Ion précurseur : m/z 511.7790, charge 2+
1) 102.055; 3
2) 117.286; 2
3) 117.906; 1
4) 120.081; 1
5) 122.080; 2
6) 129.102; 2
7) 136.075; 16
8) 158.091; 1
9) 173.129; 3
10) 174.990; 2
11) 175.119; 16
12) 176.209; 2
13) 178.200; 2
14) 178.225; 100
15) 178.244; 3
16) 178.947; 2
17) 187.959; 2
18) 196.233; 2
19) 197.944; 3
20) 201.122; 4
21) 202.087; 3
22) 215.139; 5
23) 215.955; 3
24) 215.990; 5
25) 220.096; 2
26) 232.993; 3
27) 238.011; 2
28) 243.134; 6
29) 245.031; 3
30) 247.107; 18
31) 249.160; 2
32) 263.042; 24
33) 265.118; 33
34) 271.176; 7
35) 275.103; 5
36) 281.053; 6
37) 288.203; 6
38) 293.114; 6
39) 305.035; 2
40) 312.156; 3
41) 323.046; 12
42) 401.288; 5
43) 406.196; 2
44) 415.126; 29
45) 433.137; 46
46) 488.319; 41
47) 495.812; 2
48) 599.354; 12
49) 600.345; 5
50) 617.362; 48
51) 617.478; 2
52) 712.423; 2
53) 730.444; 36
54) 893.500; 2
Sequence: EYLESLLR
Confidence in the match: firm
Modifications: none; Calculated monoisotopic mass: 1021.5444 Da; Share of listed intensity explained: 46%; Bonds covered: 7 of 7; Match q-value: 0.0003; Precursor neutral mass: 1021.543 Da; Order not fixed by the main ion series: none
Fragment matches:
a1: 102.055
Imm-Y: 136.075
y1-NH3: 158.091
internal-SL-CO: 173.129
y1: 175.119
internal-SL: 201.122
internal-LE-CO: 215.139
internal-LE: 243.134
a2: 265.118
y2-NH3: 271.176
b2-H2O: 275.103
y2: 288.203
b2: 293.114
y3: 401.288
b3: 406.196
y4: 488.319
y5-H2O: 599.354
y5: 617.362
y6: 730.444
y7: 893.500

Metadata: Source species: Arabidopsis thaliana. Conditions of this sample: strain: Col-0; method: IP-MS, 140 min gradient, Orbitrap. Protein cleavage by trypsin. Fragment ions were generated by HCD.